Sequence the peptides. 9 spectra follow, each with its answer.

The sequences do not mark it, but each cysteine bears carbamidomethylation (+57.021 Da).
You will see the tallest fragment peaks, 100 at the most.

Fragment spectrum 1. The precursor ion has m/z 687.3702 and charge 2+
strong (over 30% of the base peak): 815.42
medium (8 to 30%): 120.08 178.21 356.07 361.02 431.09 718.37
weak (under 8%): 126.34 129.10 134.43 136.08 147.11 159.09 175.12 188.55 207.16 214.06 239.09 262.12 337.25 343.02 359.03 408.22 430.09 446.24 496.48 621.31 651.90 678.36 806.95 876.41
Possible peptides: {"LAFNLPPPPHDR": 0.90}
Chemical formula: C64H96N18O16
Share of listed intensity explained: 50%
Backbone bonds with an ion: 5 of 11
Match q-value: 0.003
Protein match: LOW QUALITY PROTEIN: testis-expressed protein 2-like (LOC113492028, A0A7E5V9Z7)
Position in protein: 1106-1117
Measured neutral mass: 1372.726 Da
Peak annotations:
y1: 175.12
y5: 621.31
y6: 718.37
y7: 815.42
y7²⁺: 408.22
b4: 446.24
parent-H2O²⁺: 678.36
immonium F: 120.08

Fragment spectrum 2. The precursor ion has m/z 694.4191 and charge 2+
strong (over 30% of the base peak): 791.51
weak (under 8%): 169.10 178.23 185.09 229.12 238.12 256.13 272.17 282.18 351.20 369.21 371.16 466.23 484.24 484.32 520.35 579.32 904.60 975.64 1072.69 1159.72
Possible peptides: {"IDSPALPPILVPR": 0.99}
Chemical formula: C65H110N16O17
Share of listed intensity explained: 97%
Backbone bonds with an ion: 6 of 12
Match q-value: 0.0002
Measured neutral mass: 1386.824 Da
Peak annotations:
y2: 272.17
y7: 791.51
y8: 904.60
y9: 975.64
y10: 1072.69
y11: 1159.72
b2: 229.12
b5: 484.24
b5-H2O: 466.23
b6-H2O: 579.32
PA internal: 169.10
SP internal: 185.09
SPA-H2O internal: 238.12
SPA internal: 256.13
PAL internal: 282.18
SPAL internal: 369.21
DSPA internal: 371.16
PPILV internal: 520.35

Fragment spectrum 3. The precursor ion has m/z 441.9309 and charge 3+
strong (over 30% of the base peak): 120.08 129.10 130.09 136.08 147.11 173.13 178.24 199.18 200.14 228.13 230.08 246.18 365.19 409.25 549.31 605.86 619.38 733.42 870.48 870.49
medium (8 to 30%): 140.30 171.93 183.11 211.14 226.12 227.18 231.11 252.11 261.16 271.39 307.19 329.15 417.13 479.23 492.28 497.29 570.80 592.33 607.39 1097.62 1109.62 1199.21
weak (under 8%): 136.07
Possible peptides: {"LLNIHNPLYVK": 0.99}
Chemical formula: C63H102N16O15
Share of listed intensity explained: 66%
Backbone bonds with an ion: 9 of 10
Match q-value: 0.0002
Protein match: Uncharacterized protein LOC113505133 isoform X6 (LOC113505133, A0A7E5WT69)
Position in protein: 1261-1271
Measured neutral mass: 1322.771 Da
Peak annotations:
y1: 147.11
y2: 246.18
y3: 409.25
y5: 619.38
y6: 733.42
y7: 870.49
y8²⁺: 492.28
y9: 1097.62
y9²⁺: 549.31
y10²⁺: 605.86
b2: 227.18
y1-H2O: 129.10
y1-NH3: 130.09
a2: 199.18
LN-CO internal: 200.14
PL internal: 211.14
LN internal: 228.13
HN internal: 252.11
NIH internal: 365.19
NIHN internal: 479.23
immonium Y: 136.08

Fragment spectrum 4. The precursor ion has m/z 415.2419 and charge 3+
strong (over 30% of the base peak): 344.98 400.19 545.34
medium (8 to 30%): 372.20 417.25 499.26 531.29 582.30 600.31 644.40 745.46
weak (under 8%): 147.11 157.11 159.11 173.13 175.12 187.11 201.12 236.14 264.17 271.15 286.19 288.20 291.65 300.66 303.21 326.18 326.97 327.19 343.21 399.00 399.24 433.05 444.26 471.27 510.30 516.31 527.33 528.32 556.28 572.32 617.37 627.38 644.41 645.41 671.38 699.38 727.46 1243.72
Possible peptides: {"RNEVTVELRK": 0.99}
Chemical formula: C52H94N18O17
Share of listed intensity explained: 53%
Backbone bonds with an ion: 7 of 9
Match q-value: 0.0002
Measured neutral mass: 1242.704 Da
Peak annotations:
y1: 147.11
y2: 303.21
y4: 545.34
y5: 644.41
y6: 745.46
b2: 271.15
b3: 400.19
b4: 499.26
b5: 600.31
b5²⁺: 300.66
b6: 699.38
y2-NH3: 286.19
y4-H2O: 527.33
y4-NH3: 528.32
y4-H2O²⁺: 264.17
y5-NH3: 627.38
b5-H2O: 582.30
b5-H2O²⁺: 291.65
a3: 372.20
a4: 471.27
a5: 572.32
a6: 671.38
parent: 1243.72
VT-CO internal: 173.13
VT internal: 201.12
ELR internal: 399.24

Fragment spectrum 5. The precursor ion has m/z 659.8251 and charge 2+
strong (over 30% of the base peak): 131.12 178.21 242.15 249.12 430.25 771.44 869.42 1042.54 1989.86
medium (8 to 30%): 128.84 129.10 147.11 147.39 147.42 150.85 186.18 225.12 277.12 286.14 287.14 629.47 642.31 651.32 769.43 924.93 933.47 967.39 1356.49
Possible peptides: {"EFADSPNKPWK": 0.90}
Chemical formula: C61H87N15O18
Share of listed intensity explained: 35%
Backbone bonds with an ion: 4 of 10
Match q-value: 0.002
Protein match: Uncharacterized protein LOC113498223 (LOC113498223, A0A7E5W0X5)
Position in protein: 443-453
Measured neutral mass: 1317.636 Da
Peak annotations:
y1: 147.11
y3: 430.25
y6: 769.43
y9: 1042.54
b2: 277.12
y1-H2O: 129.10
a2: 249.12
parent-NH3²⁺: 651.32

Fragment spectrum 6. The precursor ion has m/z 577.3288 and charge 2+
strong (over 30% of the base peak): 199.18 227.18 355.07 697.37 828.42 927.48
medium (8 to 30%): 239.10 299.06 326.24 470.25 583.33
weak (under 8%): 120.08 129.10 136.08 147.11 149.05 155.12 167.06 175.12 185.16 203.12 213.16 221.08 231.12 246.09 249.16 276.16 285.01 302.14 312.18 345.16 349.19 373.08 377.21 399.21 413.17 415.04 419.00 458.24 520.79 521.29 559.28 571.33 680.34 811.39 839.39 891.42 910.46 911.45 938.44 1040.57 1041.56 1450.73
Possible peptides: {"LIVMNLASHR": 0.99}
Chemical formula: C50H88N16O13S
Share of listed intensity explained: 74%
Backbone bonds with an ion: 9 of 9
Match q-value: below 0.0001
Protein match: 60 kDa SS-A/Ro ribonucleoprotein homolog (LOC113494479, A0A7E5VK22)
Position in protein: 591-600
Measured neutral mass: 1152.643 Da
Peak annotations:
y1: 175.12
y2: 312.18
y3: 399.21
y4: 470.25
y5: 583.33
y6: 697.37
y6²⁺: 349.19
y7: 828.42
y8: 927.48
y9: 1040.57
b2: 227.18
b3: 326.24
b5: 571.33
y6-NH3: 680.34
y7-NH3: 811.39
y8-NH3: 910.46
a2: 199.18
IV-CO internal: 185.16
VM-CO internal: 203.12
IV internal: 213.16
VM internal: 231.12
MN internal: 246.09
VMN internal: 345.16
IVMN internal: 458.24

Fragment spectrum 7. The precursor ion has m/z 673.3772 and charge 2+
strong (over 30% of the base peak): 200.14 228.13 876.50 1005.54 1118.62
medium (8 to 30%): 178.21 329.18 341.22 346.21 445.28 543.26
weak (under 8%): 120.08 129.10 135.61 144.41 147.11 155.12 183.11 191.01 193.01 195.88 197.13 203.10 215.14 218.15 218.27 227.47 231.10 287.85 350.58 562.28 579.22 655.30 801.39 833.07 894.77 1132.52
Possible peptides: {"NLLEGFNLVQAK": 0.99}
Chemical formula: C61H100N16O18
Share of listed intensity explained: 73%
Backbone bonds with an ion: 7 of 11
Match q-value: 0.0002
Protein match: 39S ribosomal protein L12, mitochondrial (LOC113494754, A0A7E5VL31)
Position in protein: 134-145
Measured neutral mass: 1344.740 Da
Peak annotations:
y1: 147.11
y2: 218.15
y3: 346.21
y4: 445.28
y8: 876.50
y9: 1005.54
y10: 1118.62
b2: 228.13
b3: 341.22
y1-H2O: 129.10
y3-NH3: 329.18
a2: 200.14
immonium F: 120.08

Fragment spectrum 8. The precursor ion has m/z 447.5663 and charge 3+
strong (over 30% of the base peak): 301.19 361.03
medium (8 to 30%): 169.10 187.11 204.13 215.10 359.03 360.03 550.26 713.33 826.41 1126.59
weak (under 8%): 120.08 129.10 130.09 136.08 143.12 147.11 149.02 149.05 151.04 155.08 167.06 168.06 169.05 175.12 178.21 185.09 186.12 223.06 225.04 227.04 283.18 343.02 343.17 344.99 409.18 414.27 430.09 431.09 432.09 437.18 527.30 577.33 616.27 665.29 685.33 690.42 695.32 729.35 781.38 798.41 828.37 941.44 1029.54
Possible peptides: {"VDPSDHLYIPGK": 0.99}
Chemical formula: C61H93N15O19
Share of listed intensity explained: 41%
Backbone bonds with an ion: 8 of 11
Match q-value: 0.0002
Protein match: Uncharacterized protein LOC113499528 isoform X1 (LOC113499528, A0A7E5W6H9)
Position in protein: 238-249
Measured neutral mass: 1339.677 Da
Peak annotations:
y1: 147.11
y2: 204.13
y3: 301.19
y4: 414.27
y5: 577.33
y6: 690.42
y9: 1029.54
y10: 1126.59
b2: 215.10
y1-H2O: 129.10
y1-NH3: 130.09
y2-H2O: 186.12
y3-H2O: 283.18
a2: 187.11
PSDH internal: 437.18
HLYI internal: 527.30
PSDHL internal: 550.26
PSDHLY internal: 713.33
immonium Y: 136.08

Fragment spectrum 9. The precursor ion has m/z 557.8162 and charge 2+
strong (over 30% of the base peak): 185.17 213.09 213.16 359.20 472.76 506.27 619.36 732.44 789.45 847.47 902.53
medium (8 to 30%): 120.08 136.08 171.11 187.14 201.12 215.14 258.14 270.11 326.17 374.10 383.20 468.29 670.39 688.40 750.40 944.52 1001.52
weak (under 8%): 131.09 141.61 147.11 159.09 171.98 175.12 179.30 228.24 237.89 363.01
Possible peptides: {"LGPDILFPSR": 0.99}
Chemical formula: C52H83N13O14
Share of listed intensity explained: 49%
Backbone bonds with an ion: 7 of 9
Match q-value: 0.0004
Protein match: RNA helicase (LOC113496546, A0A7E5VTD7)
Position in protein: 627-636
Measured neutral mass: 1113.618 Da
Peak annotations:
y1: 175.12
y3: 359.20
y4: 506.27
y5: 619.36
y6: 732.44
y7: 847.47
y8: 944.52
y8²⁺: 472.76
b2: 171.11
b4: 383.20
PD internal: 213.09
GPD internal: 270.11
PDI internal: 326.17
immonium F: 120.08

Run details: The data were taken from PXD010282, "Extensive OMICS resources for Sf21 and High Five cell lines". The study covers Spodoptera frugiperda and Trichoplusia ni. Digestion of the proteins employed trypsin. Multiply charged fragments may be listed at their singly charged m/z, since the data were charge-deconvoluted.